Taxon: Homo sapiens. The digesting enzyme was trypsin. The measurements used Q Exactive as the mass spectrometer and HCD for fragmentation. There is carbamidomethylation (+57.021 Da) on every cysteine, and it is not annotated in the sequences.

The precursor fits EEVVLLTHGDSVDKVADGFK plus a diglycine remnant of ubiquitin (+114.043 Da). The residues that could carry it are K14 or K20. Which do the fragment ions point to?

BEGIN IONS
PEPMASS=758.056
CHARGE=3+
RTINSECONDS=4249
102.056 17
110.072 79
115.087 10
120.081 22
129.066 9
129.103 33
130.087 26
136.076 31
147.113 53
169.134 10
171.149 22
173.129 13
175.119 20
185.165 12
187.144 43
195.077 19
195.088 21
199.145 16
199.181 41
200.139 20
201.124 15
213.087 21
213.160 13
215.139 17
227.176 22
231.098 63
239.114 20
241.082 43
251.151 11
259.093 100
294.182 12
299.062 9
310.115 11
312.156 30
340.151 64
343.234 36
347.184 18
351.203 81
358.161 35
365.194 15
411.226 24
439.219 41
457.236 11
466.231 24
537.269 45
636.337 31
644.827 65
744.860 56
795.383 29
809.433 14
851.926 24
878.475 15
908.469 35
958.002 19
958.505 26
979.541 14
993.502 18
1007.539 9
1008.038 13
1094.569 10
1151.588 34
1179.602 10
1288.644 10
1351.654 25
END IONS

K14, not K20, is consistent with y1 at 147.113, y3 at 351.203 and y5 at 537.269. The modification sits at K14, so the peptide is EEVVLLTHGDSVDK[GG]VADGFK.

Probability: 0.99
Ion assignments:
m/z 102.06: a1
m/z 110.07: imm H
m/z 120.08: imm F
m/z 129.10: y1-18
m/z 130.09: y1-17
m/z 147.11: y1
m/z 171.15: internal VV-28
m/z 185.17: internal VL-28
m/z 187.14: internal LT-28
m/z 195.09: internal HG
m/z 199.15: internal VV
m/z 199.18: internal LL-28
m/z 213.16: internal VL
m/z 215.14: internal LT
m/z 227.18: internal LL
m/z 231.10: a2
m/z 239.11: internal TH
m/z 241.08: b2-18
m/z 259.09: b2
m/z 294.18: y2
m/z 310.12: internal HGD
m/z 340.15: b3-18
m/z 351.20: y3
m/z 358.16: b3
m/z 439.22: b4-18
m/z 466.23: y4
m/z 537.27: y5
m/z 636.34: y6
m/z 744.86: y13^2
m/z 795.38: y14^2
m/z 851.93: y15^2
m/z 878.48: y7
m/z 908.47: y16^2
m/z 958.00: y17^2
m/z 958.51: y17^2 isotope
m/z 993.50: y8
m/z 1007.54: y18^2
m/z 1008.04: y18^2 isotope
m/z 1179.60: y10
m/z 1351.65: y12
Apparently also in the isolation window: NLHGDGIALWYTR (2+), giving y1 175.12, b3 365.19, y6 809.43, y8 979.54, y9 1094.57, y10 1151.59, y11 1288.64